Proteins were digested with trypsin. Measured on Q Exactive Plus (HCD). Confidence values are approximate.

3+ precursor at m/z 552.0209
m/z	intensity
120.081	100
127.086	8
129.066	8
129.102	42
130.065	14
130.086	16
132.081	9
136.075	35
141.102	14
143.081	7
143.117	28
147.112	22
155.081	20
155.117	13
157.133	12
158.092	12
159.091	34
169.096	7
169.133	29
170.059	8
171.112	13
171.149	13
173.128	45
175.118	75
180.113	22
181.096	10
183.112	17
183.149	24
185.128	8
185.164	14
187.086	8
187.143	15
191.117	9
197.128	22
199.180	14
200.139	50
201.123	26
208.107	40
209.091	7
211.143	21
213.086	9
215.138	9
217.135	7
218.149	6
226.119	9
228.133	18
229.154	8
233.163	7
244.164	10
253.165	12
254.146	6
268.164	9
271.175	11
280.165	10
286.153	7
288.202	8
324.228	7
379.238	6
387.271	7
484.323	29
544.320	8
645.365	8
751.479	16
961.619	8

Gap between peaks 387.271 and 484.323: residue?
The step is 97.052; proline (P) has residue mass 97.053 and matches it.

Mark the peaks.
175.118 is y1 +R, 288.202 is y2 +I, 387.271 is y3 +V, 484.323 is y4 +P, 751.479 is y7 +PGL, 961.619 is y9 +PL, 226.119 is b2 +QP, 158.092 is y1-NH3, 271.175 is y2-NH3, 208.107 is b2-H2O, 209.091 is b2-NH3

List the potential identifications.
QPVVLRPLPGLPVIR
Posterior probability: 99%
Other candidates: none found

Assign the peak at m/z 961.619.
At m/z 961.619 the ion is y9, which denotes the last 9 residues (PLPGLPVIR), charge 1+.

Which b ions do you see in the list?
b2.

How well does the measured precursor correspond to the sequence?
A theoretical m/z of 552.0224 puts the error at -2.7 ppm.

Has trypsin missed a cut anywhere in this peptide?
There are none.